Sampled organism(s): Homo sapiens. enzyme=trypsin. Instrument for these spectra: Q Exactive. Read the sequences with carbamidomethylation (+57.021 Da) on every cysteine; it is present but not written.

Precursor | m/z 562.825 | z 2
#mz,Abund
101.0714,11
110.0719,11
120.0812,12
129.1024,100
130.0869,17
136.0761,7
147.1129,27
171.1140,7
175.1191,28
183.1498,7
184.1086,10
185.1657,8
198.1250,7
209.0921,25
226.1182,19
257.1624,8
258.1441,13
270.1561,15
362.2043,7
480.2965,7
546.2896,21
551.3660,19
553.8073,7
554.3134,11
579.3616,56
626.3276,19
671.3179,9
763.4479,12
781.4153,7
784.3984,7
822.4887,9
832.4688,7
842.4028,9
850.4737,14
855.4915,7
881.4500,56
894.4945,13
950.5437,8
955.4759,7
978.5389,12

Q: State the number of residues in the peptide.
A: Peptide length = 10 residues.

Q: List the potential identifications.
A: [Acetyl]-ARPLVPSSQK
Assignment confidence: almost certain

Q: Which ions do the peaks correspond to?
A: immonium Q at 101.07 | y1-18 at 129.10 | y1-17 at 130.09 | y1 at 147.11 | y2-18 at 257.16 | y2-17 at 258.14 | b2 at 270.16 | y3 at 362.20 | b4 at 480.30 | y5 at 546.29 | a5 at 551.37 | precursor-17(2+) at 554.31 | b5 at 579.36 | b7 at 763.45 | a8 at 822.49 | b8-18 at 832.47 | b8 at 850.47 | y8 at 855.49 | a9 at 950.54 | b9 at 978.54

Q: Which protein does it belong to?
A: Ubiquitin-conjugating enzyme E2 R1 (CDC34, P49427), residues 2 to 11.

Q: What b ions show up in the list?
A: b2, b4, b5, b7, b8 and b9.

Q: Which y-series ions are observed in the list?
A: y1, y3, y5 and y8.